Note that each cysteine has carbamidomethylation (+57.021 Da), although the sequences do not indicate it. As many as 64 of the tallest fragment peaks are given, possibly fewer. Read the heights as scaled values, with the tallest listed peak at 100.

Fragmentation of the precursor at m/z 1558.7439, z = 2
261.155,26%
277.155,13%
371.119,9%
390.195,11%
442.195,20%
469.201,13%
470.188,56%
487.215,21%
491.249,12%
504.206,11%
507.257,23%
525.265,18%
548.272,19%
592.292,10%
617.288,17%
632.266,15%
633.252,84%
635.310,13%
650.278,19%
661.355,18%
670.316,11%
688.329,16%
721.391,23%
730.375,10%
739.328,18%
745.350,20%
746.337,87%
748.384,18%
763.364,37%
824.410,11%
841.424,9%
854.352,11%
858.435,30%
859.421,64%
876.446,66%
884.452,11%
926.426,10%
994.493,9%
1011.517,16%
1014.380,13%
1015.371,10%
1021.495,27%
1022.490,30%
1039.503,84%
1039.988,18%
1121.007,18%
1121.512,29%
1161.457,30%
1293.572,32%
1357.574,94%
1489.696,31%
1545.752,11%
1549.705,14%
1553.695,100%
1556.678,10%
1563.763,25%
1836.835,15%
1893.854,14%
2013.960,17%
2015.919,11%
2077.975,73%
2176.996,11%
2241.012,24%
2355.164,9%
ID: QSDGVYLIYPSGPSVPVPVFCDM[Oxidation]TTEGGK (prob. 99%)
Elemental formula: C138H210N32O46S2 | Intensity explained: 81% | Bonds covered: 17 of 28 | Protein: Microfibril-associated glycoprotein 4 (MFAP4, P55083) | Protein's organism: Homo sapiens | Neutral mass: 3115.473 Da | Order not fixed by the main ion series: Q1-V5, P10-S11, P13-V15, P16-V17, P18-V19, G27-K29
Identified fragments:
261.155  y3+
277.155  internal YL
371.119  b4-NH3+
390.195  y4+
469.201  b5-H2O+
470.188  b5-NH3+
487.215  b5+
491.249  y5+
525.265  internal PSGPSV
592.292  y6+
632.266  b6-H2O+
633.252  b6-NH3+
650.278  b6+
739.328  y7+
745.350  b7-H2O+
746.337  b7-NH3+
763.364  b7+
854.352  y8+
858.435  b8-H2O+
859.421  b8-NH3+
876.446  b8+
1011.517  a9+
1014.380  y9+
1021.495  b9-H2O+
1022.490  b9-NH3+
1039.503  b9+
1121.007  y21++
1121.512  y21++ isotope
1161.457  y10+
1293.572  y12-CH4SO+
1357.574  y12+
1489.696  y14-CH4SO+
1545.752  b15-H2O+
1549.705  precursor-H2O++
1553.695  y14+
1563.763  b15+
1836.835  y17+
1893.854  y18+
2013.960  y20-CH4SO+
2077.975  y20+
2241.012  y21+

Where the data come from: Origin (species): Homo sapiens. Sample conditions: material: prostate tissue (FFPE radical prostatectomy); extract: whole cell protein extract, SAX fractionated; method: Super-SILAC spike-in reference, Q Exactive. Fragmentation type: HCD.